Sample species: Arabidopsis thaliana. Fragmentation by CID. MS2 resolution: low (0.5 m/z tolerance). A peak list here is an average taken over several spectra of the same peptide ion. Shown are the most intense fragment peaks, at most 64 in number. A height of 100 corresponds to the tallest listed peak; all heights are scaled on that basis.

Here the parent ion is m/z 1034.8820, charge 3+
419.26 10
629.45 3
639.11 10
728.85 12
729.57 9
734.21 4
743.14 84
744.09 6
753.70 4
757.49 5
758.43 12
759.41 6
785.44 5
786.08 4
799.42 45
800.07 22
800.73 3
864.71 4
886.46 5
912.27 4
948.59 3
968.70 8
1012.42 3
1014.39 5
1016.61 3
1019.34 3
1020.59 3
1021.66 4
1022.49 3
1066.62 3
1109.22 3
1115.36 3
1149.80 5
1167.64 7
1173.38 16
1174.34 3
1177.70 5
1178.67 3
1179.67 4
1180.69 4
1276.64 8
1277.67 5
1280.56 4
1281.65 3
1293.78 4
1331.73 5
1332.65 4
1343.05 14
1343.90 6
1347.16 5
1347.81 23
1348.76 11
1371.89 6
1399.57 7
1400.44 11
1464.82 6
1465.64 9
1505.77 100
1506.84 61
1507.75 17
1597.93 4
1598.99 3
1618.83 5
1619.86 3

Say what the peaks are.
mz,ion
758.43,y7
1020.59,y9 +FD
1167.64,y10 +F
1280.56,y11 +L
1505.77,y14 +PGA
1618.83,y15 +I
1109.22,y20^2
1343.05,y24^2
419.26,b1 +(itraq8)-N
629.45,b3 +PI
757.49,b4 +Q
886.46,b5 +E
1177.70,b7 +YQ
1276.64,b8 +V
639.11,b8^2
1347.81,b9 +A
743.14,b10^2 +H
1597.93,b11 +I
799.42,b11^2
968.70,b15^2
1173.38,b18^2 +FFD
1371.89,b22^2
1464.82,b24^2 +AD
729.57,a4
759.41,y7 iso1
1178.67,b7 iso1
1281.65,y11 iso1
1348.76,b9 iso1
1506.84,y14 iso1
1598.99,b11 iso1
1619.86,y15 iso1

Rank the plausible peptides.
(itraq8)-NPIQEYQVAHIPGALFFDLNGIADR
P(correct): 0.99

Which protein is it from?
Thiosulfate/3-mercaptopyruvate sulfurtransferase 2 (STR2, Q24JL3), residues 75 to 99.

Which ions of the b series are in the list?
b1, b3, b4, b5, b7, b8, b9, b10, b11, b15, b18, b22 and b24.